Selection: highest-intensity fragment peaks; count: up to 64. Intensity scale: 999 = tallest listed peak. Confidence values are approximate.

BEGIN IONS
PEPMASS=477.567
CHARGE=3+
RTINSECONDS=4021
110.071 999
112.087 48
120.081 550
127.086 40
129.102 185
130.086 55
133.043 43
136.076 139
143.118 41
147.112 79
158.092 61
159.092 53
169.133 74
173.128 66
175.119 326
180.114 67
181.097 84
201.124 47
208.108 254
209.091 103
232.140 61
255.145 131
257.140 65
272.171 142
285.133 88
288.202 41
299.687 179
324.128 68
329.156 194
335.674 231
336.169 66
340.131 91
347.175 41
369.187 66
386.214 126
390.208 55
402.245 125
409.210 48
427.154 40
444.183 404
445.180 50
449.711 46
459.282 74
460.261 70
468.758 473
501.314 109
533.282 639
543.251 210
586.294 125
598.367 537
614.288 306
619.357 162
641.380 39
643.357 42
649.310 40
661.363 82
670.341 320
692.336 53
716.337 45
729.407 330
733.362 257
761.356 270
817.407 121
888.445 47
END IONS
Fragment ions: y1 at 175.119 | y2 at 272.171 | y3 at 386.214 | y4 at 533.282 | y5 at 670.341 | y5²⁺ at 335.674 | y6 at 817.407 | y6²⁺ at 409.210 | y7 at 888.445 | b3 at 329.156 | b4 at 444.183 | b5 at 543.251 | b6 at 614.288 | b7 at 761.356 | b8²⁺ at 449.711 | y1-NH3 at 158.092 | y2-NH3 at 255.145 | y3-NH3 at 369.187 | b4-NH3 at 427.154 | a6 at 586.294 | a7 at 733.362 | internal-FH-CO at 257.140 | internal-FH at 285.133 | H immonium at 110.071 | R-NH3 immonium at 112.087 | F immonium at 120.081
Peptide candidates: {"RGN[+0.9840]DVAFHFNPR": "fairly high"}
Calculated mass: 1429.6851 Da | Share of listed intensity explained: 58% | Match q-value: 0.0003 | Order not shown by the fragments: R1-N3

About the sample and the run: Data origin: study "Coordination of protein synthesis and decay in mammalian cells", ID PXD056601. Origin (species): Mus musculus. Protease: trypsin. Which instrument and fragmentation? Orbitrap Exploris 480 and HCD.